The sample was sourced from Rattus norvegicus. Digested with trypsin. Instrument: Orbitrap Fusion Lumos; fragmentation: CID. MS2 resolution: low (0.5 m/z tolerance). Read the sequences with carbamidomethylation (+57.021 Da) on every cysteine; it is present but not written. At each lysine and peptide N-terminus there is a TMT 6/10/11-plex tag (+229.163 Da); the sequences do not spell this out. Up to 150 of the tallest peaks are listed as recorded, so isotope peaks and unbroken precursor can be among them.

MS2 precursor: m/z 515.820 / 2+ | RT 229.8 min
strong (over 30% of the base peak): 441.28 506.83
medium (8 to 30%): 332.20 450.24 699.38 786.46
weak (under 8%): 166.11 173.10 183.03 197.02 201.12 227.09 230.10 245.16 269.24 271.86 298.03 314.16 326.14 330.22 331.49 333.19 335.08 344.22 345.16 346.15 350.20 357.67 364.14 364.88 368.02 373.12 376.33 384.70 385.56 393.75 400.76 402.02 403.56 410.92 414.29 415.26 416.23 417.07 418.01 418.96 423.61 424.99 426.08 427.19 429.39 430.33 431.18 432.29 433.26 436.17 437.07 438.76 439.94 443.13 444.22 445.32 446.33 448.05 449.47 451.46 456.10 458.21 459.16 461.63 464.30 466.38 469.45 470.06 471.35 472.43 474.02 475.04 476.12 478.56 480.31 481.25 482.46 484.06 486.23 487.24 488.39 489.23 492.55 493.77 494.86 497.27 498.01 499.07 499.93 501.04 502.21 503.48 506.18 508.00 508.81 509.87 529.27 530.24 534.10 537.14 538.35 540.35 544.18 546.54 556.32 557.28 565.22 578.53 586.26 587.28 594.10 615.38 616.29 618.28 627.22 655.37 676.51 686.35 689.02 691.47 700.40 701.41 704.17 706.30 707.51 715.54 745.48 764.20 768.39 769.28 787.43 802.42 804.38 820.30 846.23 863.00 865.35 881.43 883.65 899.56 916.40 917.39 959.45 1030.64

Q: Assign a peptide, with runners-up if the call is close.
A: DAIGISLL, probability 99%

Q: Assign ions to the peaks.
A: y2 245.16; y3 332.20; y5 502.21; precursor-H2O²⁺ 506.83; b3 529.27; b3 13C 530.24; b5 699.38; b5 13C 700.40; b6-H2O 768.39; b6-H2O 13C 769.28; b6 786.46; b6 13C 787.43; b7 899.56

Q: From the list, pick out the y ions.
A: y2, y3 and y5.

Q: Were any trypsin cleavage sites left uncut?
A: Missed cleavages: none.